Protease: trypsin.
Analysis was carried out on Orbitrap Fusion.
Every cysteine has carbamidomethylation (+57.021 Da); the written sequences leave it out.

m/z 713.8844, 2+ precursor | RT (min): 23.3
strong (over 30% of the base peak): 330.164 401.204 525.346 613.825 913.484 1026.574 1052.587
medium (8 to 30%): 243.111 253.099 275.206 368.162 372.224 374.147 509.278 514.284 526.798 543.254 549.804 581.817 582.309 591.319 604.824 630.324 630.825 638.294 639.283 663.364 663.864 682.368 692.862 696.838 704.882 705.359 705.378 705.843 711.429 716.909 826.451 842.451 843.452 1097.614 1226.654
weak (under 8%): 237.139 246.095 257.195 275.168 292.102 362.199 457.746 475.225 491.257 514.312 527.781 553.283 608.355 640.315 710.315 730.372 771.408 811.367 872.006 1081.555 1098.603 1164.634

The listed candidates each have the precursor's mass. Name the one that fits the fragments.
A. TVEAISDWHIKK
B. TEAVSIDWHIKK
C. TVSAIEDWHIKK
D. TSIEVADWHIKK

A, that is, TVEAISDWHIKK.

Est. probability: 99%
Labelled peaks: 257.195 is y2-H2O | 275.206 is y2 | 330.164 is b3 | 401.204 is b4 | 514.284 is b5 | 525.346 is y4 | 604.824 is y10-H2O^2 | 613.825 is y10^2 | 663.364 is y11^2 | 704.882 is prec-H2O^2 | 705.378 is prec-NH3^2 | 711.429 is y5 | 826.451 is y6 | 913.484 is y7 | 1026.574 is y8 | 1097.614 is y9 | 1226.654 is y10
Probably mixed in: MNQPLAYVHPGAK, charge 2, m/z 713.37; its peaks: 275.168 is y3 | 372.224 is y4 | 374.147 is b3 | 509.278 is y5 | 771.408 is y7 | 842.451 is y8 | 1052.587 is y10